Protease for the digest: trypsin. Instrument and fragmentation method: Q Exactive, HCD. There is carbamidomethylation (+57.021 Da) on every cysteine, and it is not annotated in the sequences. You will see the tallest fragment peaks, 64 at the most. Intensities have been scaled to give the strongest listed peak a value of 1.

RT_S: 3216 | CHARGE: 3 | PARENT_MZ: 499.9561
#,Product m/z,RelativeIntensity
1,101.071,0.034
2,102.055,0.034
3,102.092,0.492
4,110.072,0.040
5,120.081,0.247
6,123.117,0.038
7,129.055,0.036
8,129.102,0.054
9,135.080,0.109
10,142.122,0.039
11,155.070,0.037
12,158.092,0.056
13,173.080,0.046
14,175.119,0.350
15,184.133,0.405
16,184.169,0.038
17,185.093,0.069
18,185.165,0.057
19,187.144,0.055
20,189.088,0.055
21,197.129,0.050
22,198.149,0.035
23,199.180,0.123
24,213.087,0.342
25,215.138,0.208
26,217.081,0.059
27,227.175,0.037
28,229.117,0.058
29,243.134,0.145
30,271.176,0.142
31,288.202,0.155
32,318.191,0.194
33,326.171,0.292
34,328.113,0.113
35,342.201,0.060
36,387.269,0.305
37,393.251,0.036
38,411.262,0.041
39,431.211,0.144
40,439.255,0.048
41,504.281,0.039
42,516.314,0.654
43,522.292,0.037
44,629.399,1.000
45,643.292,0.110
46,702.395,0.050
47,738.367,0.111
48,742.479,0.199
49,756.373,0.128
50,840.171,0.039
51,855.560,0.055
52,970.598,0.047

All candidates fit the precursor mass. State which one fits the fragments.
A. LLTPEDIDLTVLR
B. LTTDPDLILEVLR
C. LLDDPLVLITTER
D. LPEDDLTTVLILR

(B)

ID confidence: 0.99
Identified fragments: imm(E) (102.055), y1-NH3+ (158.092), y1+ (175.119), DP-CO internal (185.093), a2+ (187.144), TD-CO internal (189.088), b2-H2O+ (197.129), LI-CO internal (199.180), DP internal (213.087), b2+ (215.138), TD internal (217.081), LI internal (227.175), DL internal (229.117), LE internal (243.134), y2-NH3+ (271.176), y2+ (288.202), PDL internal (326.171), DPD internal (328.113), DLI internal (342.201), y3+ (387.269), b4+ (431.211), PDLI internal (439.255), y4+ (516.314), y5+ (629.399), b6+ (643.292), b7-H2O+ (738.367), y6+ (742.479), b7+ (756.373), y7+ (855.560), y8+ (970.598)